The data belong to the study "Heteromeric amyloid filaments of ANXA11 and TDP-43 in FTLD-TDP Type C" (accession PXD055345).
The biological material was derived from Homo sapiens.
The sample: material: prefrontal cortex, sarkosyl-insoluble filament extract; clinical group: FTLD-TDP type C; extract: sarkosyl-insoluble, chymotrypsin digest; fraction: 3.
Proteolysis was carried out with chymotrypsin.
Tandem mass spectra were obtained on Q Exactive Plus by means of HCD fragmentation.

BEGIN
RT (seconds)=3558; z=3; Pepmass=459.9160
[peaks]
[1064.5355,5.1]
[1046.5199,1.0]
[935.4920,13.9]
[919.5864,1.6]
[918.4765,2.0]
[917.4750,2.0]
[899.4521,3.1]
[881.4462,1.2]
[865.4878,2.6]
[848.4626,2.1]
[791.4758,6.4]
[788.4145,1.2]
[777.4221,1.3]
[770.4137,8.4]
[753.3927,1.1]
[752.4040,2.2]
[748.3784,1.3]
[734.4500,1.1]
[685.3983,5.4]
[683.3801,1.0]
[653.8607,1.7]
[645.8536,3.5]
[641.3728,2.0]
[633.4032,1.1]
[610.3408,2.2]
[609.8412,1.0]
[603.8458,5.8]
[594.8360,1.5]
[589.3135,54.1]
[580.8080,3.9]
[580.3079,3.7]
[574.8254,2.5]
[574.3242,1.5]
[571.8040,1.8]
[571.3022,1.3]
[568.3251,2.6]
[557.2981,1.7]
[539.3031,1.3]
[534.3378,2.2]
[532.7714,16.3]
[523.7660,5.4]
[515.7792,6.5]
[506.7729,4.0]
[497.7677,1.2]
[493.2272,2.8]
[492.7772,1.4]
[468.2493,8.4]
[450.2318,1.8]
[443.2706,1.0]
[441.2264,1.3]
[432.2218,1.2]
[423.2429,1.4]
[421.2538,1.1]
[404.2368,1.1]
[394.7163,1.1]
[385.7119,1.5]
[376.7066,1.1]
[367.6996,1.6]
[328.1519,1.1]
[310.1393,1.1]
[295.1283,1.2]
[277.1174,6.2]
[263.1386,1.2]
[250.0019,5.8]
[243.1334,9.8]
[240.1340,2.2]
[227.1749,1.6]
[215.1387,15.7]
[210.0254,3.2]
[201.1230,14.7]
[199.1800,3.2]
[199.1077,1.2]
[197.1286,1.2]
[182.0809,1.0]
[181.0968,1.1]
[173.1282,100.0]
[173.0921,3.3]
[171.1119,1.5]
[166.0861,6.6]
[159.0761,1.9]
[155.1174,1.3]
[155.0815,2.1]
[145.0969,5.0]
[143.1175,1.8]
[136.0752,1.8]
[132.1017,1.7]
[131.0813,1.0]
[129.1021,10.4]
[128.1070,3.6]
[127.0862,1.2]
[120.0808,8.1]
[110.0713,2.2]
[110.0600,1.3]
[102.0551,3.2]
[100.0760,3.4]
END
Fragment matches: 102.0551: Imm-E, 120.0808: Imm-F, 131.0813: int SA-CO, 159.0761: int SA, 166.0861: y1, 171.1119: int PT-CO, 173.1282: a2, 181.0968: int PT-H2O, 199.1077: int PT, 199.1800: int LL-CO, 201.1230: b2, 215.1387: int LE-CO, 227.1749: int LL, 243.1334: int LE, 277.1174: y2-H2O, 295.1283: y2, 310.1393: int PTE-H2O, 328.1519: int PTE, 443.2706: int SARK, 468.2493: y8++, 493.2272: y4, 523.7660: y9-H2O++, 532.7714: y9++, 580.3079: y10-H2O++, 580.8080: y10-H2O++ iso1, 589.3135: y10++, 645.8536: y11++, 777.4221: y6, 848.4626: y7, 917.4750: y8-H2O, 918.4765: y8-H2O iso1, 935.4920: y8, 1046.5199: y9-H2O, 1064.5355: y9
Match: SLLESARKPTEF (high)
PTMs: none; Precursor mass error: -2.8 ppm; Share of listed intensity explained: 67%; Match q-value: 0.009; Protein's organism: Homo sapiens; Observed mass: 1376.726 Da